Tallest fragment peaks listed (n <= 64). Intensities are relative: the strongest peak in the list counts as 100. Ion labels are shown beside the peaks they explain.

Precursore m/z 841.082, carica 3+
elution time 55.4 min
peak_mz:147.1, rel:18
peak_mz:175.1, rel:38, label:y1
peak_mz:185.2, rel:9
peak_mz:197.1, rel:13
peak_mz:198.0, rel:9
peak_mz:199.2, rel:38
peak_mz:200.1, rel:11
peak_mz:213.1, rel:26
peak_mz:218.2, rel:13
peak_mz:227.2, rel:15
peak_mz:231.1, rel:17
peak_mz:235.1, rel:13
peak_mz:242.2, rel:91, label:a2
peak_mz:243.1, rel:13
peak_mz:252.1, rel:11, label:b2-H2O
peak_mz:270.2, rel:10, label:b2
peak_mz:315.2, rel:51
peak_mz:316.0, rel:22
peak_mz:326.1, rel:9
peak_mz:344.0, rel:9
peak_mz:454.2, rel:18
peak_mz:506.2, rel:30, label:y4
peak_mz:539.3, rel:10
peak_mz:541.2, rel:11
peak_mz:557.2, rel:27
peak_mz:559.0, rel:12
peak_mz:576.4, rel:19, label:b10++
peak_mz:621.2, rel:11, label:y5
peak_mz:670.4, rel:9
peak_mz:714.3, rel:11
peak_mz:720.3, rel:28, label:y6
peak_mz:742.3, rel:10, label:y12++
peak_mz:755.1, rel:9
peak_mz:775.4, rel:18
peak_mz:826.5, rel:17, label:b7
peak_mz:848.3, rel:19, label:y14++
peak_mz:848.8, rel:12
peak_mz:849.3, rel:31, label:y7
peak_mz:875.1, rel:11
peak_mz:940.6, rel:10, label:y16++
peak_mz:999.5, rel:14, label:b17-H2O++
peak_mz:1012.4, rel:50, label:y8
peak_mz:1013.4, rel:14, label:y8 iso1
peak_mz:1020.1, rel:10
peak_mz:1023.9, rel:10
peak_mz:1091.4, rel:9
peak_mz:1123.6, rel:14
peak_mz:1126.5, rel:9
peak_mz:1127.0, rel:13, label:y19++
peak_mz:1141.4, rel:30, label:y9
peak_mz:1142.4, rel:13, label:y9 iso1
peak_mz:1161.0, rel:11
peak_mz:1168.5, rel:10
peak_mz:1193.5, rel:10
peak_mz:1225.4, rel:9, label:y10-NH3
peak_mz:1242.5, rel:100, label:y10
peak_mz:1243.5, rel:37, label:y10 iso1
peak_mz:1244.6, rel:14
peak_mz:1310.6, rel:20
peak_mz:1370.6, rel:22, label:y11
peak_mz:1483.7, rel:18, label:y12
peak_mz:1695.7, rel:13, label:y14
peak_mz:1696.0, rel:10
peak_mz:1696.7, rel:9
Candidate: [Carbamidomethyl]-VLKEDALPDLKTEYEVDSEDR
Confidence: 20%
Next best: VLKED[Carbamidomethyl]ALPDLKTEYEVDSEDR (confidence 20%); VLKE[Carbamidomethyl]DALPDLKTEYEVDSEDR (confidence 15%); VLK[Carbamidomethyl]EDALPDLKTEYEVDSEDR (confidence 10%)
The peaks do not settle the modification site.
Precursor neutral mass: 2520.224 Da

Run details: Digestion of the proteins employed trypsin. Fragmentation | HCD. The fragment scans are low resolution (about ±0.5 m/z).